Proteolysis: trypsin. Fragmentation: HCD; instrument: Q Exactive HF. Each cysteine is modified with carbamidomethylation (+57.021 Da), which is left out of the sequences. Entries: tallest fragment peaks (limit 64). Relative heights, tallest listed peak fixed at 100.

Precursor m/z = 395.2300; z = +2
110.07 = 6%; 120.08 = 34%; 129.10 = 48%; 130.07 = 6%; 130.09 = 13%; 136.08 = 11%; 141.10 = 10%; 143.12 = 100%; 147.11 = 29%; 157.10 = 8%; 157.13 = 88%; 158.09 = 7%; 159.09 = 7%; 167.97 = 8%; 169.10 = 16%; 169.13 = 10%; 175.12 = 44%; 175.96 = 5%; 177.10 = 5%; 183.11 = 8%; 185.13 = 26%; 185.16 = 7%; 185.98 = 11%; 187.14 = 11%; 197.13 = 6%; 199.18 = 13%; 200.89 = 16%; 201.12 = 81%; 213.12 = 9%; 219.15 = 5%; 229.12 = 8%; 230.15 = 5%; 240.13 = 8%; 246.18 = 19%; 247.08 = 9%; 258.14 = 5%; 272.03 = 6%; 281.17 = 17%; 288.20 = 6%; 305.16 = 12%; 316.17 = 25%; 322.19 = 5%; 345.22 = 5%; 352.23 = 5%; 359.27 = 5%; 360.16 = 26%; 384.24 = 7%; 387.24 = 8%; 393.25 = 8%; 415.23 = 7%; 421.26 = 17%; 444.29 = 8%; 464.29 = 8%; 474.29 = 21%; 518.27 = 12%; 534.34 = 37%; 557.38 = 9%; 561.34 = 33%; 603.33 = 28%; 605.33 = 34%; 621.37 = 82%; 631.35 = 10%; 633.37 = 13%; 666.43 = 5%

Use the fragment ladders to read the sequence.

The neutral mass calculated from the precursor m/z 395.2300 and charge 2+ is 788.445 Da.

y series (read from the C-terminus; start 19.018, water plus a proton):
y1 147.11: +128.09 = K
y2 246.18: +99.07 = V
y3 359.27: +113.09 = L/I
y5 605.33: +246.06 = perhaps D + M (order unknown)
Between the last y ion and the whole peptide (MH+): 184.12 = perhaps A + L/I (order unknown)

b ladder as read from the N-terminus, with a proton (1.007) as the base:
b2 185.13: +184.12 = perhaps A + L/I (order unknown)
b3 316.17: +131.04 = M

From b 316.17, y 359.27 and the neutral mass: 115.02 = D

Together the steps give <gap 184.12>MDLVK, with each open stretch written as its mass. Any L could be I.

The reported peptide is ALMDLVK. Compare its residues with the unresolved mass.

AL weighs 184.121, for the gap of 184.12.
Whole peptide: calculated 788.447 Da, measured 788.445.

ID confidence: 85%
Close rivals: DLPAFVK	10%
Ions assigned, taking the likeliest candidate: 147.11 y1, 246.18 y2, 359.27 y3, 605.33 y5, 185.13 b2, 316.17 b3, 129.10 y1-H2O, 130.09 y1-NH3, 157.13 a2, 360.16 LMD internal